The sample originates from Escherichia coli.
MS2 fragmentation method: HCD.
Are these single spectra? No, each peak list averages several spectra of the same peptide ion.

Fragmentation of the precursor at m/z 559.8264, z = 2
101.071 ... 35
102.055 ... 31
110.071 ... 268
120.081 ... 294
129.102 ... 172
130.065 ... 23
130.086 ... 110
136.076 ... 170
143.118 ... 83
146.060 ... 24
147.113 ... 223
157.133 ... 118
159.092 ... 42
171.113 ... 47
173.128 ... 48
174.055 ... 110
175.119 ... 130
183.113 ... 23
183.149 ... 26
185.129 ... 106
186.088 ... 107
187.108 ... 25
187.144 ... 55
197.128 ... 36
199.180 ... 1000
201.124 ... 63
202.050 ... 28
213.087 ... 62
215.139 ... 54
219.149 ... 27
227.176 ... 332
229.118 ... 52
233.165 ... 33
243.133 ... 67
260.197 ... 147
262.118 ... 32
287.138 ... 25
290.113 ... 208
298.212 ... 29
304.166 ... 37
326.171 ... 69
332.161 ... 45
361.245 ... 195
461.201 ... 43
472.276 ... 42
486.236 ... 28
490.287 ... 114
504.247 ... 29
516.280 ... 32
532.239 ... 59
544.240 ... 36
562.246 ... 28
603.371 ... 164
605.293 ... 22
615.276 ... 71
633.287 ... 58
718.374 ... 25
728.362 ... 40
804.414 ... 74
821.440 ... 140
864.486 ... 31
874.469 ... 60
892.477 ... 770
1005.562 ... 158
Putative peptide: LLAW(diox)LETLK
Probability: 99%
Modified residues: dioxidation on W4
Chemical formula: C53H87N11O15
Calculated mass: 1117.6383 Da
Cleavages seen: 8 of 8
Source protein: Bifunctional aldehyde-alcohol dehydrogenase AdhE (adhE, P0A9Q7)
Species: Escherichia coli
Residues whose order the peaks leave open: none
Explained peaks: 102.055 (imm E) | 129.102 (y1-18) | 130.086 (y1-17) | 147.113 (y1) | 157.133 (internal-LA-28) | 159.092 (imm W) | 185.129 (internal-LA) | 187.144 (internal-TL-28) | 197.128 (internal-TL-18) | 199.180 (a2) | 215.139 (internal-TL) | 227.176 (b2) | 243.133 (internal-LE) | 260.197 (y2) | 262.118 (internal-AW(diox)-28) | 290.113 (internal-AW(diox)) | 298.212 (b3) | 304.166 (internal-W(diox)L-28) | 332.161 (internal-W(diox)L) | 361.245 (y3) | 461.201 (internal-W(diox)LE) | 472.276 (y4-18) | 490.287 (y4) | 516.280 (b4) | 532.239 (internal-AW(diox)LE) | 562.246 (internal-W(diox)LET) | 603.371 (y5) | 804.414 (y6-17) | 821.440 (y6) | 874.469 (y7-18) | 892.477 (y7) | 1005.562 (y8)